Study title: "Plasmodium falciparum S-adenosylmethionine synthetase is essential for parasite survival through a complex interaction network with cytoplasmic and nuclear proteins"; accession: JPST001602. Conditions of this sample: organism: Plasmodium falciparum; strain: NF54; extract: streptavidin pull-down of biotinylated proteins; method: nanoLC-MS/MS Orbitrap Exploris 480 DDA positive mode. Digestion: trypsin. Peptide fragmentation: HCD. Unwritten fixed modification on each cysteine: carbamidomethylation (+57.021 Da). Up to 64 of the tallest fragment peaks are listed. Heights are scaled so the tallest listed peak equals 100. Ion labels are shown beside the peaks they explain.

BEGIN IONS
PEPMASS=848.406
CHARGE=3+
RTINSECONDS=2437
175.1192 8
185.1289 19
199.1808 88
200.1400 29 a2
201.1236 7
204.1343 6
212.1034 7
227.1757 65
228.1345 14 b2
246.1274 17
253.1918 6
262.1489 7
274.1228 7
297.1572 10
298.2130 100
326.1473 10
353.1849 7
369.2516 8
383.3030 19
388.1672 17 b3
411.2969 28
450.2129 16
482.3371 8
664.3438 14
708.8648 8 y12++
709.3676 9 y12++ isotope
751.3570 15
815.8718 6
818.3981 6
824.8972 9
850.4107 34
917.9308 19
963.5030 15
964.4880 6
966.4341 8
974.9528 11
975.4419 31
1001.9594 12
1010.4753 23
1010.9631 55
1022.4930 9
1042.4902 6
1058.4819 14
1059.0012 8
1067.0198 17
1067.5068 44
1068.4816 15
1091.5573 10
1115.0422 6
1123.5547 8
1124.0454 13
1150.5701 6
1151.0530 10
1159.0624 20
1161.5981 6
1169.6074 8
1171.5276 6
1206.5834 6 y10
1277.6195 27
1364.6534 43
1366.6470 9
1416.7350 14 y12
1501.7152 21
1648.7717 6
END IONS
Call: NICIYGGSFDPITYAHEMVLDK, probability 60%
Neutral mass: 2542.196 Da
Probably mixed in: LIALLANGEFHSGEQLGETLGMSR [z=3] - 175.12 y1, 227.18 b2, 298.21 b3, 411.30 b4, 450.21 y4, 664.34 y6, 850.41 y8, 1091.56 y10, 1277.62 y12, 1364.65 y13, 1501.72 y14, 1648.77 y15